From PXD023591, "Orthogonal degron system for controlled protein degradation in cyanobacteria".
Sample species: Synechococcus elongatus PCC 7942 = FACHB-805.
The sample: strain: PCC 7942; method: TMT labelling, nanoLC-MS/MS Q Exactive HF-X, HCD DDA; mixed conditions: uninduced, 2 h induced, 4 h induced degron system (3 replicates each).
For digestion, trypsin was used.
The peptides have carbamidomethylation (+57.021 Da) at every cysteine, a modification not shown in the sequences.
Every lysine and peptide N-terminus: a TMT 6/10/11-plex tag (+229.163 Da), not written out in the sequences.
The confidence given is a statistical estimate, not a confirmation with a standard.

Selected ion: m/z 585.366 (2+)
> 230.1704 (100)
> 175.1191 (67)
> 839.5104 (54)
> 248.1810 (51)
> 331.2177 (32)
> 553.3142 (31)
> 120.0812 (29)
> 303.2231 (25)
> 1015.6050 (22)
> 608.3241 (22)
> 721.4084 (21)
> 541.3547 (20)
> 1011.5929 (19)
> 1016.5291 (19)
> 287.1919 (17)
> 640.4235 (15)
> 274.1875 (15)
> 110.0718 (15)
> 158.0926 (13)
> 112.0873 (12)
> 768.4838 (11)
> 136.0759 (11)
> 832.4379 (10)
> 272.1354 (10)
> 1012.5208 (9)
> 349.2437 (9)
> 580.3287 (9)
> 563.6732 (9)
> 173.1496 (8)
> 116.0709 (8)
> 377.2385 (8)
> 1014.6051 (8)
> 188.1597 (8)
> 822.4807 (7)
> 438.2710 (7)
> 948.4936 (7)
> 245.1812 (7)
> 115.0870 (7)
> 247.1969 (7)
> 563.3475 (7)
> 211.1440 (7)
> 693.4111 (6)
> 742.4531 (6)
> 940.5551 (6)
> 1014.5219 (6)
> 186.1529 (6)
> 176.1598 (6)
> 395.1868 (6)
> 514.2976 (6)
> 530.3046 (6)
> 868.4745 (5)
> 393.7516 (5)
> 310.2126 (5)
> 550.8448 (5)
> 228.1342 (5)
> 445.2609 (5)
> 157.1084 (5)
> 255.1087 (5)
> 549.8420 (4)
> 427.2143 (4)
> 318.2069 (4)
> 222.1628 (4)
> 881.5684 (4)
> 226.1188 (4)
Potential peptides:
- TPLVQLNR - confident, 99%
Matched intensity: 45%; Precursor neutral mass: 1168.717 Da; Residues whose order the peaks leave open: none
What each peak is:
- y1, 175.12
- y4, 530.30
- y6, 742.45
- y7, 839.51
- b1, 331.22
- b3, 541.35
- b4, 640.42
- b5, 768.48
- b6, 881.57
- y1-H2O, 157.11
- y1-NH3, 158.09
- y2-NH3, 272.14
- y7-NH3, 822.48
- a1, 303.22
- PLV internal, 310.21
- PLVQ internal, 438.27
- immonium R-NH3, 112.09
- tag ion, 230.17
Likely also present: GTGYLFQR [z=2] - b3 445.26, b4 608.32, b5 721.41, b6 868.47